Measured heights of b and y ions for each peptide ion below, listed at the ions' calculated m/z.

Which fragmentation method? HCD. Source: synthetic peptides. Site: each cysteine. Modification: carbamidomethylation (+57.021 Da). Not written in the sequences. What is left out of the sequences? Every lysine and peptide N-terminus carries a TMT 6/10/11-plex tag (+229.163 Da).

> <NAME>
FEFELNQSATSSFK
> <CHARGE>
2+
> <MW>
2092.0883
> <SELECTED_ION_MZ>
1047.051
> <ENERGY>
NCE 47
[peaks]
376.276(36) (y1);377.239(72) (b1)
506.281(100) (b2);523.344(10) (y2)
610.376(8) (y3);653.350(29) (b3)
697.408(5) (y4);782.392(36) (b4)
798.456(3) (y5);869.493(1) (y6)
895.476(7) (b5);956.525(1) (y7)
1009.519(5) (b6)

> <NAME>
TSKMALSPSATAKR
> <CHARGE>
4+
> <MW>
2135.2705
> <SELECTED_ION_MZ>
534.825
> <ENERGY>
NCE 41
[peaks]
175.119(97) (y1);266.692(3) (y2^2)
302.211(5) (y3^2);320.533(2) (y7^3)
331.218(22) (b1);352.734(5) (y4^2)
388.258(32) (b3^2);418.250(8) (b2)
431.769(5) (y6^2);453.778(45) (b4^2)
480.295(43) (y7^2);489.296(97) (b5^2)
523.811(47) (y8^2);545.838(73) (b6^2)
573.683(5) (y12^3);580.353(40) (y9^2)
589.354(100) (b7^2);602.694(22) (y13^3)
615.872(17) (y10^2);654.727(35) (b13^3)
681.397(37) (b9^2);704.462(7) (y4)
716.915(10) (b10^2);767.439(7) (b11^2)
775.508(7) (b3);802.958(3) (b12^2)
862.531(10) (y6);906.548(5) (b4)
959.584(42) (y7);977.585(5) (b5)
1046.616(30) (y8);1159.700(10) (y9)
1177.702(3) (b7);1230.737(8) (y10)
1361.777(5) (y11)

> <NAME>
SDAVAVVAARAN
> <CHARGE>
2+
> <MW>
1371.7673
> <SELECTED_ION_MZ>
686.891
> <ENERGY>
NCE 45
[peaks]
133.061(14) (y1);204.098(8) (y2)
317.202(11) (b1);360.199(5) (y3)
431.236(5) (y4);432.229(66) (b2)
502.273(5) (y5);503.266(44) (b3)
585.346(9) (b10^2);601.342(8) (y6)
602.335(51) (b4);673.372(100) (b5)
771.447(6) (y8);772.440(57) (b6)
871.509(10) (b7);941.553(13) (y10)
942.546(11) (b8)

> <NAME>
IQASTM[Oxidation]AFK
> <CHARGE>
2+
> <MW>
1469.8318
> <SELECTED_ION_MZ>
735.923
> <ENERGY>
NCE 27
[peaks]
343.254(100) (b1);376.276(54) (y1)
471.313(56) (b2);523.344(26) (y2)
542.350(41) (b3);564.800(6) (y8^2)
594.381(22) (y3);629.382(25) (b4)
730.430(19) (b5);741.417(8) (y4)
842.464(11) (y5);877.465(12) (b6)
929.496(23) (y6);948.502(10) (b7)
1000.534(20) (y7);1095.571(10) (b8)
1128.592(41) (y8)

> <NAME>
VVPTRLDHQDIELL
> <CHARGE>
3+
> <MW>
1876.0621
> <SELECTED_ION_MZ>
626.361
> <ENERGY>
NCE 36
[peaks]
132.102(10) (y1);245.186(13) (y2)
329.239(13) (b1);374.229(3) (y3)
391.758(4) (b5^2);428.307(13) (b2)
505.813(53) (b7^2);574.343(37) (b8^2)
626.407(41) (b4);638.372(10) (b9^2)
695.886(100) (b10^2);752.428(16) (b11^2)
816.949(31) (b12^2);1010.620(4) (b7)